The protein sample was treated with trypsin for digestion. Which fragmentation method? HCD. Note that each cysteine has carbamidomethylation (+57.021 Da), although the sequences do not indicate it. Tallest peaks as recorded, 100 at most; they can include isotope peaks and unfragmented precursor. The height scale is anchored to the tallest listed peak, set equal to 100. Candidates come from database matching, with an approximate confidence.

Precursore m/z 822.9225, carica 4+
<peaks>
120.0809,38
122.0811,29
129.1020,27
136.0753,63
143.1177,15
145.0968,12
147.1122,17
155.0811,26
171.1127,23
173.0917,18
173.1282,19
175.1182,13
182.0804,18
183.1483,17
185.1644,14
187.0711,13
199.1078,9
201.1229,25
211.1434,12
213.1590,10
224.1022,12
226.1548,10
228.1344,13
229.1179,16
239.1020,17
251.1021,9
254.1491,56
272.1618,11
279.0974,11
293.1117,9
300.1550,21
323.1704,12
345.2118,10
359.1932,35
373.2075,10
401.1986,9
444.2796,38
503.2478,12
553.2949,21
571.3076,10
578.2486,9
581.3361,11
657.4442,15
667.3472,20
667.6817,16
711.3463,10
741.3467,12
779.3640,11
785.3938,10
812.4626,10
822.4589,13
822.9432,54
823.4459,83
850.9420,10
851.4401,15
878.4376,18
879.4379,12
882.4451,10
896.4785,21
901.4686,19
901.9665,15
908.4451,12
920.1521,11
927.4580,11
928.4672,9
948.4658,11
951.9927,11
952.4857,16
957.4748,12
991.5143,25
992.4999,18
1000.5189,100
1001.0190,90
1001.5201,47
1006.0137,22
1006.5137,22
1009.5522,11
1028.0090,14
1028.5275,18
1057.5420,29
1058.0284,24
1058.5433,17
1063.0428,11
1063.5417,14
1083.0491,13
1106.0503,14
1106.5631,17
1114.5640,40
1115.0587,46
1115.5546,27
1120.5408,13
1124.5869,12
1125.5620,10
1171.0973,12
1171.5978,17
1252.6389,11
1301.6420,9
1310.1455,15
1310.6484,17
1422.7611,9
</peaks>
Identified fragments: 147.1122 is y1 | 444.2796 is y4 | 581.3361 is y5 | 896.4785 is y8 | 1009.5522 is y9 | 1124.5869 is y10 | 850.9420 is y15²⁺ | 901.4686 is y16²⁺ | 951.9927 is y17²⁺ | 1000.5189 is y18²⁺ | 667.3472 is y18³⁺ | 1057.5420 is y19²⁺ | 1114.5640 is y20²⁺ | 1171.0973 is y21²⁺ | 1252.6389 is y22²⁺ | 1310.1455 is y23²⁺ | 173.0917 is b2 | 272.1618 is b3 | 401.1986 is b4 | 571.3076 is b6 | 785.3938 is b8 | 948.4658 is b9 | 1083.0491 is b20²⁺ | 129.1020 is y1-H2O | 991.5143 is y18-H2O²⁺ | 1106.0503 is y20-NH3²⁺ | 1301.6420 is y23-NH3²⁺ | 155.0811 is b2-H2O | 254.1491 is b3-H2O | 553.2949 is b6-H2O | 145.0968 is a2 | 373.2075 is a4 | 143.1177 is internal GL-CO | 171.1127 is internal GL | 173.1282 is internal TV-CO | 185.1644 is internal LV-CO | 187.0711 is internal EG | 199.1078 is internal PT | 201.1229 is internal TV | 213.1590 is internal LV | 228.1344 is internal LN | 229.1179 is internal VE | 251.1021 is internal DY-CO | 279.0974 is internal DY | 300.1550 is internal EGL | 136.0753 is imm(Y) | 667.6817 is y18³⁺ isotope | 851.4401 is y15²⁺ isotope | 901.9665 is y16²⁺ isotope | 1001.0190 is y18²⁺ isotope | 1001.5201 is y18²⁺ 2nd isotope | 1115.0587 is y20²⁺ isotope | 1115.5546 is y20²⁺ 2nd isotope | 1171.5978 is y21²⁺ isotope | 1310.6484 is y23²⁺ isotope
First choice: ATVEGLVDYLNNPTTYDGLKDISEVHPSIK
Match confidence: 99%
Formula: C146H230N36O50 | Mass error: +1.4 ppm | Intensity explained: 61% | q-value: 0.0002 | Residues the ladder does not order: A1-T2, G5-L6, Y16-K20, S23-V25, P27-I29